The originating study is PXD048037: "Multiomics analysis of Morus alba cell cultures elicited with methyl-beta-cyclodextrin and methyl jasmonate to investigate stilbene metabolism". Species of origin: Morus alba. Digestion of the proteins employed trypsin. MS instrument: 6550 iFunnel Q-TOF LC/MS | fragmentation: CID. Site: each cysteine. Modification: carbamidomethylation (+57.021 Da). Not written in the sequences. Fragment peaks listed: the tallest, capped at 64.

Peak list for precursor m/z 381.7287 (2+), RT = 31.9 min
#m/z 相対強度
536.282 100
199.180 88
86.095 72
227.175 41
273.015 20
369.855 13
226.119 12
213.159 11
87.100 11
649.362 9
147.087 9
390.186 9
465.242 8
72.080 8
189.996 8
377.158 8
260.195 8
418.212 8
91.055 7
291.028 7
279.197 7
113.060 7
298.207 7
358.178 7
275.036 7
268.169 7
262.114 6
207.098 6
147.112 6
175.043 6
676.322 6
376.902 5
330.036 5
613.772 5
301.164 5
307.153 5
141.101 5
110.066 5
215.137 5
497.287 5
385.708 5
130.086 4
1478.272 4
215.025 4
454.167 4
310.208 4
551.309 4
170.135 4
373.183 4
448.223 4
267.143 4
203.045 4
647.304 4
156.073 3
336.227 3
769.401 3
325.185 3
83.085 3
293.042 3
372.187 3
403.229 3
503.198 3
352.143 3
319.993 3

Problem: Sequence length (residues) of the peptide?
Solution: Number of residues: 7.

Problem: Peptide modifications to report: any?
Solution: Nope.

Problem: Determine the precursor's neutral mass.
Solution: 761.443 Da; that is (m/z − 1.00728) times 2.

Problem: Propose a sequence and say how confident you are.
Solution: LIAGFNK
Est. probability: 0.85
Close rivals: nothing close

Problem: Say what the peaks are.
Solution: 147.112: y1, 465.242: y4, 536.282: y5, 649.362: y6, 325.185: y6²⁺, 227.175: b2, 298.207: b3, 130.086: y1-NH3, 199.180: a2, 86.095: imm. L/I, 87.100: imm. L/I+i

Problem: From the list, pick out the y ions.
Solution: y1, y4, y5 and y6.

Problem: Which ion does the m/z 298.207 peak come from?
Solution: Peak at m/z 298.207, assigned b3: the first 3 residues (LIA), charge 1+.